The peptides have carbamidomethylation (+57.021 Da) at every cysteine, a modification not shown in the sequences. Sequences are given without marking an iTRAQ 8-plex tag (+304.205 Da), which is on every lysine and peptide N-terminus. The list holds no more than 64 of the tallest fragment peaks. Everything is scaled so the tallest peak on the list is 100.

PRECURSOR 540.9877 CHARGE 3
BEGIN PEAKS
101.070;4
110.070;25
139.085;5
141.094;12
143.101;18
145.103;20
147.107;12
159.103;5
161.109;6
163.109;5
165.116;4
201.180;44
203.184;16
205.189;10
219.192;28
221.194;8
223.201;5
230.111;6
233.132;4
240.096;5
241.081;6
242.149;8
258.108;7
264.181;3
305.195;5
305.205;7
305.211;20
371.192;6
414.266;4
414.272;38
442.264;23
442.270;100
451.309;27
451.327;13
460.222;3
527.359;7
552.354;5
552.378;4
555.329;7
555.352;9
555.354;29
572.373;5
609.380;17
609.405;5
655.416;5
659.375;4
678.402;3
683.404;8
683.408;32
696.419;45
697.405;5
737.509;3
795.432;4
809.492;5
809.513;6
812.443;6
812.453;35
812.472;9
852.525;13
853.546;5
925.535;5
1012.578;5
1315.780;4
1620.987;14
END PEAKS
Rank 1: HIQEISGTK (99%)
Monoisotopic mass: 1619.9456 Da
Error: -2.7 ppm
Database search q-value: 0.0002
Residues the ladder does not order: G7-K9
Annotated peaks: 101.070 is imm Q; 110.070 is imm H; 230.111 is internal-QE-CO; 240.096 is internal-QE-H2O; 242.149 is internal-IQ; 258.108 is internal-QE; 305.195 is y3++; 305.211 is whole tag; 371.192 is internal-IQE; 414.272 is a1; 442.270 is b1; 527.359 is a2; 555.354 is b2; 609.380 is y3; 655.416 is a3; 678.402 is y4-H2O; 683.408 is b3; 696.419 is y4; 795.432 is b4-NH3; 809.513 is y5; 812.453 is b4; 925.535 is b5; 1012.578 is b6

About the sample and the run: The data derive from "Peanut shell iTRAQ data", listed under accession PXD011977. The sample originates from Arachis hypogaea. Sample details: run type: fraction series; material: shell; extract: high-pH reversed-phase peptide fraction; itraq channels: mixed treatment conditions. Digestion: trypsin. Analysis was carried out on TripleTOF 5600.